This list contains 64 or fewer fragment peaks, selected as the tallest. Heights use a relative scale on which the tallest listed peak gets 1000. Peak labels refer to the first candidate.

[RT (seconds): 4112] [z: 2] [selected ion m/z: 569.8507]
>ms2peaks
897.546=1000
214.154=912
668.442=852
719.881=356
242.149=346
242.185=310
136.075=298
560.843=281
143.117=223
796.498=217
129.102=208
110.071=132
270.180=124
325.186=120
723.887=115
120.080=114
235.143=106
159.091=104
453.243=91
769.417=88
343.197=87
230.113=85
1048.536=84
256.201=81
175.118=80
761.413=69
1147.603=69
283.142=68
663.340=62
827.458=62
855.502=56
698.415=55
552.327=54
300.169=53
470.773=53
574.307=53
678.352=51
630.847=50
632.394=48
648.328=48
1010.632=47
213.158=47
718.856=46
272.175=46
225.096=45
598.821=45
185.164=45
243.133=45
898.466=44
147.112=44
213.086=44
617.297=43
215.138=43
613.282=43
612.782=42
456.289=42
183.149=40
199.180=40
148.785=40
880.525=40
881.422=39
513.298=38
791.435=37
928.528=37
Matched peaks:
- 175.118: y1
- 214.154: a2
- 215.138: internal-LT
- 230.113: internal-TQ
- 242.149: b2
- 325.186: b3-18
- 343.197: b3
- 453.243: b4-18
- 560.843: precursor-18^2
- 668.442: y6
- 796.498: y7
- 880.525: y8-17
- 897.546: y8
- 1010.632: y9
Candidate sequences:
#1 [+57.0215]-ALTQPLGLLR [75%]
#2 other [25%]

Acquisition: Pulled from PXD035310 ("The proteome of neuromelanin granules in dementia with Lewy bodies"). Sample species: Homo sapiens. The digesting enzyme was trypsin. The spectra come from Orbitrap Fusion Lumos, and fragmentation was by HCD.